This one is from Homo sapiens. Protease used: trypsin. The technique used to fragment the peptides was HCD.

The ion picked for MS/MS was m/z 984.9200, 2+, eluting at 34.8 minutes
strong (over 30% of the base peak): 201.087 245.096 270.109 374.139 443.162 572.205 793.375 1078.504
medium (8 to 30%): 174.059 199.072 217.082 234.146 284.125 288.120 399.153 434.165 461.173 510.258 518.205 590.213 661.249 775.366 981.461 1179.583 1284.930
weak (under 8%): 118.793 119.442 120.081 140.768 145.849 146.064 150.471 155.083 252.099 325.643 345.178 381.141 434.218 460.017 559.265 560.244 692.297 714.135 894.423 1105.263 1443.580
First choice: (ac)-MAESEAETPSTPGEFESK
Confidence: fairly high
Alternatives: none close
Modified residues: acetylation on the N-terminus | Formula: C82H125N19O35S | Mass error: -2.6 ppm | Share of listed intensity explained: 83% | Bond coverage: 12 of 17 | Organism: Homo sapiens | Stretches of unproven order: E7-T8, P12-E14, F15-E16, S17-K18
Ions assigned: 793.375 y7, 201.087 int(AE), 374.139 b3, 245.096 b2, 572.205 b5-H2O, 1078.504 y10, 270.109 int(AES-H2O), 443.162 b4-H2O, 174.059 b1, 288.120 int(AES), 661.249 b6, 510.258 y4, 234.146 y2, 284.125 int(PGE), 461.173 b4, 217.082 int(ES), 199.072 int(ES-H2O), 590.213 b5, 775.366 y7-H2O, 981.461 y9, 894.423 y8, 146.064 a1, 345.178 y3-H2O, 155.083 int(PG), 120.081 immonium F